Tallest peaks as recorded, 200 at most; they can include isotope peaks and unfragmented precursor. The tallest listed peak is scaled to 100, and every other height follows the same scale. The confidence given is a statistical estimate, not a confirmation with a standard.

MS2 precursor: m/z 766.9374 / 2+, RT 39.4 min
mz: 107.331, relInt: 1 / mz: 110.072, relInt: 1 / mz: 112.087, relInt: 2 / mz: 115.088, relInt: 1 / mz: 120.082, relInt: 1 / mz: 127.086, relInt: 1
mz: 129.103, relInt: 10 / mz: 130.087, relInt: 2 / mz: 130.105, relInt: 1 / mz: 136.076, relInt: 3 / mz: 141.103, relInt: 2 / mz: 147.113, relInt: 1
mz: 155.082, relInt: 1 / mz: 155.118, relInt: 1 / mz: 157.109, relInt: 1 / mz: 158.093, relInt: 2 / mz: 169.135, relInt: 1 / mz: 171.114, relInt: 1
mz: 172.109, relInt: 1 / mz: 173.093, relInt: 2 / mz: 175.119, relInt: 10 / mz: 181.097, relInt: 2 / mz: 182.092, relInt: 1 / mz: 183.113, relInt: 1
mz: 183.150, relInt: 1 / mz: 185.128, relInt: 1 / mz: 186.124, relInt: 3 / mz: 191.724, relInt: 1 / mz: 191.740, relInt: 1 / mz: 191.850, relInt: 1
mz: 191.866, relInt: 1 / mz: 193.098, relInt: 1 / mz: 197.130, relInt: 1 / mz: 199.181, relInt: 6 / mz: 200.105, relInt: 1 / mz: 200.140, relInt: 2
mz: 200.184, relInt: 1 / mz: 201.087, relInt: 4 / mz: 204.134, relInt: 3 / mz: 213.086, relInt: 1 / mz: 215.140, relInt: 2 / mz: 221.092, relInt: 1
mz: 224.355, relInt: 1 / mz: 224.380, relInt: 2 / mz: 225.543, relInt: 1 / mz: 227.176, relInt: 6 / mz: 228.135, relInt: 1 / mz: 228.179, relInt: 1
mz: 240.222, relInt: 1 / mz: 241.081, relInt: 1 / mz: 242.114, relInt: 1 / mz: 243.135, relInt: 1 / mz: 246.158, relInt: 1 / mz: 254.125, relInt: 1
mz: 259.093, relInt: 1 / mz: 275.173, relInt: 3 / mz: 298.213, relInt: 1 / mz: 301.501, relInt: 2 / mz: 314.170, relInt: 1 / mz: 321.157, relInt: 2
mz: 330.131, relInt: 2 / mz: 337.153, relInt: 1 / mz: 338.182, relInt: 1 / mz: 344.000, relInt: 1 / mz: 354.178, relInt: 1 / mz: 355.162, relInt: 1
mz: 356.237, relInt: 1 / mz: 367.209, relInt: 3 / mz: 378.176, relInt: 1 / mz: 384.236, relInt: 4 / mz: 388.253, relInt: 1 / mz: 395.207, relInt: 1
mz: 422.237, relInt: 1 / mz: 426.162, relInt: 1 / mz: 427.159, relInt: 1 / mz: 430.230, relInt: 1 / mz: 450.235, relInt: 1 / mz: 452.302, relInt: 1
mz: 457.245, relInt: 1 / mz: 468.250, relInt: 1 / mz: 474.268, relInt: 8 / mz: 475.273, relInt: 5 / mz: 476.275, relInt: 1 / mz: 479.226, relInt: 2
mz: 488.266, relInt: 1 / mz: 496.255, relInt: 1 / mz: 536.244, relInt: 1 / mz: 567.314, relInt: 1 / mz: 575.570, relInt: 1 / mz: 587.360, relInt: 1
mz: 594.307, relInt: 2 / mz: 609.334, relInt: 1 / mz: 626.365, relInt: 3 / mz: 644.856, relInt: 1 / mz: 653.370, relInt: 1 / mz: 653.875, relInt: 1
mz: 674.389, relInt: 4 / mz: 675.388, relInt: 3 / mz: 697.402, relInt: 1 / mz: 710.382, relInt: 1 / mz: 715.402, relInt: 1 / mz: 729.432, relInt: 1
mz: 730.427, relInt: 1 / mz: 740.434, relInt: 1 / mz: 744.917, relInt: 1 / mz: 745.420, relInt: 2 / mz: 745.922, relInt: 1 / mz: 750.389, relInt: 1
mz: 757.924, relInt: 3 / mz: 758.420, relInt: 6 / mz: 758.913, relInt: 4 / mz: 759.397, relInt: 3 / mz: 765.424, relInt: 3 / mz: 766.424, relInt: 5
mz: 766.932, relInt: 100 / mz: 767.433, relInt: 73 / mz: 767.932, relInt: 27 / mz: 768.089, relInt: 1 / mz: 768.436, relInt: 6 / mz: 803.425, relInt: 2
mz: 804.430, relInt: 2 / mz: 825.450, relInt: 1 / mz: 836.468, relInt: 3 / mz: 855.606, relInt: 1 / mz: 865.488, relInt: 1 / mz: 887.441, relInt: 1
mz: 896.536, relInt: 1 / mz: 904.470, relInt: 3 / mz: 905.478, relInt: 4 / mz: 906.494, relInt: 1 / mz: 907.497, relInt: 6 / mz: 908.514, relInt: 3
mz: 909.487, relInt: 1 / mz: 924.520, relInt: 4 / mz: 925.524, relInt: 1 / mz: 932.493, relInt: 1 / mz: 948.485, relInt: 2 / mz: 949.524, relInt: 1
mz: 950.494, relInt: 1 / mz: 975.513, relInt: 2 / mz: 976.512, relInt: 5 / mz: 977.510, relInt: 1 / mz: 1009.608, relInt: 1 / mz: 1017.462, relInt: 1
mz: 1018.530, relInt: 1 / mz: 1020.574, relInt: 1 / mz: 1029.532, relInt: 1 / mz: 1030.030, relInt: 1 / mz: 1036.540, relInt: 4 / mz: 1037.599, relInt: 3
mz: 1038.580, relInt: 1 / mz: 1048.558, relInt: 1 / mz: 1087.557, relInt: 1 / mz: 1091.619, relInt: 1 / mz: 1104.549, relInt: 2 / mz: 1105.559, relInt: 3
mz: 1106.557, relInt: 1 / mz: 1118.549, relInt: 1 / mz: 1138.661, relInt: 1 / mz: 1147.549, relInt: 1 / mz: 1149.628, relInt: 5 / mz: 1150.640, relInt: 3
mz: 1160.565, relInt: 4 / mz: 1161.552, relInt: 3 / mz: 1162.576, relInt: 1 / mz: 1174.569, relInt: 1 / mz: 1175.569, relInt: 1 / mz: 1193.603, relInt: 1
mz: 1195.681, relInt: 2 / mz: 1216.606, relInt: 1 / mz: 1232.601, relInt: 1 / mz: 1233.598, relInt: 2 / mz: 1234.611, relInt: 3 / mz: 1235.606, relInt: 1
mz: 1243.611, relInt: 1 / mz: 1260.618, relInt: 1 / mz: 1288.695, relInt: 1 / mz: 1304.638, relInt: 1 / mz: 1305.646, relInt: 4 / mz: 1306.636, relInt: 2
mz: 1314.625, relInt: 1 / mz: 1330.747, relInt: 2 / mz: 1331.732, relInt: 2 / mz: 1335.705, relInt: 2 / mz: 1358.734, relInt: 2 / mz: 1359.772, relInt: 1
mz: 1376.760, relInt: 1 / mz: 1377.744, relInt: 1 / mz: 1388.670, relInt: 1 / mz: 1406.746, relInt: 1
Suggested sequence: INRLEAAGVITGYR - highly likely
Mods: none
Chemical formula: C67H113N21O20
Explained intensity: 57%
Bond coverage: 12 of 13
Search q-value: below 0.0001
Protein match: Lrp/AsnC family transcriptional regulator (OGH68_21075, A0ABY6IBX4)
Assignments: 112.087: imm(R-NH3); 136.076: imm(Y); 157.109: y1-H2O; 158.093: y1-NH3; 175.119: y1; 200.105: int. AAG; 200.140: a2; 228.135: b2; 314.170: int. LEA; 321.157: y2-NH3; 338.182: y2; 356.237: a3; 367.209: b3-NH3; 378.176: y3-NH3; 384.236: b3; 395.207: y3; 479.226: y4-NH3; 496.255: y4; 609.334: y5; 626.365: b5; 644.856: y12-NH3²⁺; 653.370: y12²⁺; 653.875: y12²⁺ isotope; 697.402: b6; 710.382: y13²⁺; 757.924: p-H2O²⁺; 758.420: p-NH3²⁺; 766.932: p²⁺; 767.433: p²⁺ isotope; 767.932: p²⁺ 2nd isotope; 768.436: p²⁺ 3rd isotope; 825.450: b8; 836.468: y8; 896.536: a9; 907.497: y9; 924.520: b9; 925.524: b9 isotope; 1018.530: y10-H2O; 1020.574: b10-NH3; 1036.540: y10; 1037.599: b10; 1138.661: b11; 1149.628: y11; 1150.640: y11 isotope; 1195.681: b12; 1288.695: y12-NH3; 1330.747: a13; 1358.734: b13
Probably co-isolated: LLAEEATESIPTTR [z=2] - 227.176: b2; 298.213: b3; 474.268: y4; 674.389: y6; 803.425: y7; 904.470: y8; 975.513: y9; 1104.549: y10; 1233.598: y11; 1304.638: y12

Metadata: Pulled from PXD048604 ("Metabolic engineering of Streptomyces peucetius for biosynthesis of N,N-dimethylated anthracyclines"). Origin (species): Streptomyces peucetius subsp. caesius. Digestion: trypsin. Fragment spectra were generated by HCD and measured on Q Exactive HF.